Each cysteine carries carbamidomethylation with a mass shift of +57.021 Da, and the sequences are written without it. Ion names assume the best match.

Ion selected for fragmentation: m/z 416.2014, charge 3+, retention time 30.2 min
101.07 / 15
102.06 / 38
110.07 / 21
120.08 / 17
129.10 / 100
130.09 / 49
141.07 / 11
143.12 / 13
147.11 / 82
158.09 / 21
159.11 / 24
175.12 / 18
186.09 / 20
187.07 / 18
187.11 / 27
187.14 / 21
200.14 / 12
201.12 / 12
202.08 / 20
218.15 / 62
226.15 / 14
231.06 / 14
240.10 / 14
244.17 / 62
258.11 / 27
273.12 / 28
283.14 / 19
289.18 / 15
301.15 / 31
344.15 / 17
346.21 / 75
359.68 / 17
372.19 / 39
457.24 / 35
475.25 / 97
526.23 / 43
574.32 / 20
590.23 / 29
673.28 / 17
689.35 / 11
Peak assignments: [(147.11, "y1 +K"), (218.15, "y2 +A"), (289.18, "y3 +A"), (346.21, "y4 +G"), (475.25, "y5 +E"), (574.32, "y6 +V"), (689.35, "y7 +D"), (187.11, "b2 +VS"), (301.15, "b3 +N"), (372.19, "b4 +A"), (673.28, "b7 +ADD"), (129.10, "y1-H2O"), (130.09, "y1-NH3"), (200.14, "y2-H2O"), (201.12, "y2-NH3"), (457.24, "y5-H2O"), (283.14, "b3-H2O"), (159.11, "a2"), (158.09, "int NA-CO"), (186.09, "int NA"), (187.07, "int AD"), (202.08, "int SN"), (231.06, "int DD"), (258.11, "int AAD"), (273.12, "int SNA"), (344.15, "int SNAA"), (102.06, "imm. E")]
Peptide: VSNAADDVEGAAK
Match probability: 0.99
Next best: none in contention
Modifications: none
Precursor mass error: -1.1 ppm
Observed mass: 1245.582 Da
Order not fixed by the main ion series: V1-S2, A5-D6

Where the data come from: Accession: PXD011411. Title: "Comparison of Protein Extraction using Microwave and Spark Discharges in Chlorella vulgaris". The sample derives from Chlorella vulgaris. Sample details: material: whole cells; treatment: spark discharge; extract: pellet; time: directly processed. Proteins were cut into peptides with trypsin. Spectra were acquired by HCD fragmentation; the instrument was Q Exactive.